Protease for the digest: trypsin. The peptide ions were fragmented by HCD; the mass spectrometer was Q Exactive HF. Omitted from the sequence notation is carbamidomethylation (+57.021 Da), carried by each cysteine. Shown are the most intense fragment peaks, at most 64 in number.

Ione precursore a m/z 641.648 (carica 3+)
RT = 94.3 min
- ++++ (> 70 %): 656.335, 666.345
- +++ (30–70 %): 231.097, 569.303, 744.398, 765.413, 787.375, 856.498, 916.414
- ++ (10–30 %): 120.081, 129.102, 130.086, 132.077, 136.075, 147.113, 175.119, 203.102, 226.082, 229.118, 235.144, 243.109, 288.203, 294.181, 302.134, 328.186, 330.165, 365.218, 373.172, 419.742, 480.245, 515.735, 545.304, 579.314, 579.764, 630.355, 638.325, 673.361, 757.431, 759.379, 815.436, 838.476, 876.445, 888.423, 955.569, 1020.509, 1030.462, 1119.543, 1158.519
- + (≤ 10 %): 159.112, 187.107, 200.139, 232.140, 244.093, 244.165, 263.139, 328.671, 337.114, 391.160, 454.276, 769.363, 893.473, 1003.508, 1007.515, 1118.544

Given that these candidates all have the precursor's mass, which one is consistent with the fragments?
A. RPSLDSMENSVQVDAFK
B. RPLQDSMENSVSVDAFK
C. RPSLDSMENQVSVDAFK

Answer: C
Compare the matched b and y ions: 15 for A, 9 for B and 19 for C.

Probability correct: 99%
Peak identities:
- 120.08: imm F
- 129.10: y1-H2O
- 130.09: y1-NH3
- 147.11: y1
- 159.11: internal VS-CO
- 187.11: internal VS
- 226.08: internal EN-H2O
- 243.11: internal NQ
- 244.09: internal EN
- 294.18: y2
- 302.13: internal SVD
- 328.67: b6(2+)
- 365.22: y3
- 373.17: internal SVDA
- 454.28: b4
- 480.25: y4
- 515.74: b9(2+)
- 569.30: b5
- 579.31: y5
- 579.76: b10(2+)
- 638.33: b6-H2O
- 656.34: b6
- 666.35: y6
- 759.38: a7
- 765.41: y7
- 769.36: b7-H2O
- 787.38: b7
- 876.45: y8-NH3
- 888.42: a8
- 893.47: y8
- 916.41: b8
- 1007.52: y9
- 1030.46: b9
- 1118.54: y10-H2O
- 1119.54: y10-H2O iso1
- 1158.52: b10
Probable second peptide in the scan: IDVVVNNAGILR [z=2] - y1 175.12, b2 229.12, y2 288.20, b3 328.19, y7 757.43, y8 856.50, y9 955.57